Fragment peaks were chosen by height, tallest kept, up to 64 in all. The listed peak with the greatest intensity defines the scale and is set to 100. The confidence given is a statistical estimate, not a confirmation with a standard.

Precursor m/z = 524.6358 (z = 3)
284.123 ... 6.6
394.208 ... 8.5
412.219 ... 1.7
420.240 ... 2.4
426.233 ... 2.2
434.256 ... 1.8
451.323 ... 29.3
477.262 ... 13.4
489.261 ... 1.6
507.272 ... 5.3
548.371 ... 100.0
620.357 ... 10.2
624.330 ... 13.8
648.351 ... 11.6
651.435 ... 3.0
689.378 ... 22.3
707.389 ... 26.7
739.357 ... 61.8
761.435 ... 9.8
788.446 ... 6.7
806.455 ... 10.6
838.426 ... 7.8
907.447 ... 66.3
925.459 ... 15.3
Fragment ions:
451.323: y1 +K(tmtpro)
548.371: y2 +P
477.262: b2 +(tmtpro)-GD
624.330: b3 +F
739.357: b4 +D
838.426: b5 +V
925.459: b6 +S
907.447: b6-H2O
Call: (tmtpro)-GDFDVSVPK(tmtpro)
Estimated confidence: 0.99
Also possible: none close
Elemental formula: C59[13C]14H116N12[15N]4O21
Monoisotopic mass: 1570.8852 Da
Precursor mass error: +0.2 ppm
Share of listed intensity explained: 70%
Bonds covered: 7 of 8
Protein match: Neuroblast differentiation-associated protein AHNAK (AHNAK, Q09666)
Location: 4865-4873
Residues the ladder does not order: G1-D2

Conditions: The sample is from Homo sapiens. Experimental condition: run type: fraction series; extract: whole proteome (no phospho-enrichment); tmt channels: vehicle (DMSO) or ALK inhibitor (AL1), monoculture or coculture with fibroblasts, 4 replicates each; fraction: 13. Digest: trypsin. Data acquired on Q Exactive.